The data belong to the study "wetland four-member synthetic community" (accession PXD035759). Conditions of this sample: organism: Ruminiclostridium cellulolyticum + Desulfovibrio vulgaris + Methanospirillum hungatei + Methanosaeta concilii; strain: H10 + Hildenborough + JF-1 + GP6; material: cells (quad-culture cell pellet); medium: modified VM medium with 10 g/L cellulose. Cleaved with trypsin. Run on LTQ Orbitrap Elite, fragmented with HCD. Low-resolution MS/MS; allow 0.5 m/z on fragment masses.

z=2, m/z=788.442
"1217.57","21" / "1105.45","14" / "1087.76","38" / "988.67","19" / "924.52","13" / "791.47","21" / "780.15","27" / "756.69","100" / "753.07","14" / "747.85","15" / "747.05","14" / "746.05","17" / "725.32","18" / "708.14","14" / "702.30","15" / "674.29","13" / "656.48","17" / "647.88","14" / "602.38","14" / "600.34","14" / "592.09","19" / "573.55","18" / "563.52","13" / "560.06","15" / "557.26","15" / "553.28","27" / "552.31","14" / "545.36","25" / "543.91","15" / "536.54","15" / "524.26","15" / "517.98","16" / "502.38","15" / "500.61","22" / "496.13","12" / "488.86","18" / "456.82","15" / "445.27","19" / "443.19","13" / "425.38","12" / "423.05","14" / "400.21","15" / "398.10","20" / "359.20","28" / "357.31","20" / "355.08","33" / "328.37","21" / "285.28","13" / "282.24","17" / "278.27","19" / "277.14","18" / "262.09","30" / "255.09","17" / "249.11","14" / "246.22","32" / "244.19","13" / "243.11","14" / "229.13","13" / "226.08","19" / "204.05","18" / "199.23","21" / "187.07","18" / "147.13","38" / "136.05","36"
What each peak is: 147.13 = y1 +K | 246.22 = y2 +V | 359.20 = y3 +L | 573.55 = y5 +TL | 988.67 = y9 | 1087.76 = y10 +V | 243.11 = b2 +KN | 702.30 = b6 | 1217.57 = b11 | 229.13 = y2-NH3 | 226.08 = b2-NH3 | 674.29 = a6
Leading candidate: KNM(ox)VVNSVDTLLVK
Certainty: firm, 99%
Monoisotopic mass: 1574.8702 Da
Share of listed intensity explained: 21%
Bond coverage: 8 of 13
From protein: Aldehyde-alcohol dehydrogenase (Ccel_3198, B8I0G2)
Position in protein: 4-17
Taxon: Ruminiclostridium cellulolyticum
Neutral mass: 1574.869 Da
Order not shown by the fragments: K1-N2, M3-V4, S7-D9, T10-L11